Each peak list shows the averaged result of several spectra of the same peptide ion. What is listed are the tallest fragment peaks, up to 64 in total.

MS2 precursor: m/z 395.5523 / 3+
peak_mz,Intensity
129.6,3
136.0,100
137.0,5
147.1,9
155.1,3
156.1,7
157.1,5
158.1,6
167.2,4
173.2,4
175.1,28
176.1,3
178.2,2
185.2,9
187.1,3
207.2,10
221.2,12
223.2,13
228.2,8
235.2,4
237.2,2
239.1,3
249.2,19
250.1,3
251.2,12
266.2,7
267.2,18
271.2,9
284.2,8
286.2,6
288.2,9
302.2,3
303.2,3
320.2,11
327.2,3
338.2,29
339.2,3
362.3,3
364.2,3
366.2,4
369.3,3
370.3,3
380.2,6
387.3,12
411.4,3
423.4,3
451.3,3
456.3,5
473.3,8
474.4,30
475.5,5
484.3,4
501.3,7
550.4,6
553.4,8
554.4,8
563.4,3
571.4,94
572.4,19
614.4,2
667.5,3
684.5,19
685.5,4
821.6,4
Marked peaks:
- 175.1: y1 +R
- 288.2: y2 +L
- 387.3: y3 +V
- 474.4: y4 +S
- 571.4: y5 +P
- 286.2: y5++
- 684.5: y6 +L
- 821.6: y7 +H
- 411.4: y7++
- 235.2: b2 +YA
- 364.2: b3 +E
- 501.3: b4 +H
- 251.2: b4++
- 614.4: b5 +L
- 158.1: y1-NH3
- 271.2: y2-NH3
- 369.3: y3-H2O
- 456.3: y4-H2O
- 207.2: a2
- 136.0: immonium Y
- 475.5: y4 isotope
- 572.4: y5 isotope
- 685.5: y6 isotope
Candidate: YAEHLPSVLR
Certainty: 99%
Alternative assignments: -
Modified residues: none | Residues whose order the peaks leave open: Y1-A2

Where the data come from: The sample under study is from Zea mays. Fragmentation mode: HCD. MS2 resolution: low (0.5 m/z tolerance).